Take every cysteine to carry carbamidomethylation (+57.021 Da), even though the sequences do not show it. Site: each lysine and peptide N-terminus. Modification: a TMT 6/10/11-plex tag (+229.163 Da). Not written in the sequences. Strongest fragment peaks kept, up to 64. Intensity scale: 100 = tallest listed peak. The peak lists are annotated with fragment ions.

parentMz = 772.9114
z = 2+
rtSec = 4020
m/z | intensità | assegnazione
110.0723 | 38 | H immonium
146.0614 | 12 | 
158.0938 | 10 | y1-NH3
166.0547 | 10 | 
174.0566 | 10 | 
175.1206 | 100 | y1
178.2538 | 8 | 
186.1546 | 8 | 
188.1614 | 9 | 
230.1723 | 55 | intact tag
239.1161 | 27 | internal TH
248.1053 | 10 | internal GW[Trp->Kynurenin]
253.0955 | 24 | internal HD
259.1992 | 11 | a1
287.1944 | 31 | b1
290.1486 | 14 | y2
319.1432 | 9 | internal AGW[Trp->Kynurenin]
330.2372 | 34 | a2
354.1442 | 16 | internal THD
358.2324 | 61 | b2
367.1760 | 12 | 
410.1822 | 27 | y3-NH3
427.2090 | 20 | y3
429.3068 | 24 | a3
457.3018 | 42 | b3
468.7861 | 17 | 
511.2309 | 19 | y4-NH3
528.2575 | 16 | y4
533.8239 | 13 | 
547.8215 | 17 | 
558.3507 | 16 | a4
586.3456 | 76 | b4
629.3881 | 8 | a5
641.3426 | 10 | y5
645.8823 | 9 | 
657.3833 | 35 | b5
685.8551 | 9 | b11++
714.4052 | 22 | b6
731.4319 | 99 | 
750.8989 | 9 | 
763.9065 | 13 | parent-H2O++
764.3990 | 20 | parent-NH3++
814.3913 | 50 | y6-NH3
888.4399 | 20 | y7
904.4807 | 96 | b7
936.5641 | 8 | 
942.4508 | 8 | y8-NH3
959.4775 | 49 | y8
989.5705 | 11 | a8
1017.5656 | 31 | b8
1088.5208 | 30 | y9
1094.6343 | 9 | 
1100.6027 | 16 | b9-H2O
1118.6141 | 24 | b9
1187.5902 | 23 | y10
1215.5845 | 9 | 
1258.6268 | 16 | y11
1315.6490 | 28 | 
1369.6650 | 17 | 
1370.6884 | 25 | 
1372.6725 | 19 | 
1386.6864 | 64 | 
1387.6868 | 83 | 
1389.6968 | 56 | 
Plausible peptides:
1. GAVEAGW[Trp->Kynurenin]ITHDR: fairly high, 90%
Formula: C64[13C]4H106N19[15N]O21; Monoisotopic mass: 1543.7946 Da; Error: +8.8 ppm; Explained intensity: 68%; Source protein: Electron transfer flavoprotein alpha/beta-subunit (Dhaf_2775, B8FX80); Location: 338-349; Precursor neutral mass: 1543.808 Da; Residues the ladder does not order: none

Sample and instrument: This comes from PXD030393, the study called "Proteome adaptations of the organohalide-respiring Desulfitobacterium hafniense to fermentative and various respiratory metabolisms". Material from Desulfitobacterium hafniense DCB-2 was analysed. Cleavage enzyme: trypsin. For these measurements the instrument was Orbitrap Fusion Lumos and fragmentation was done by HCD.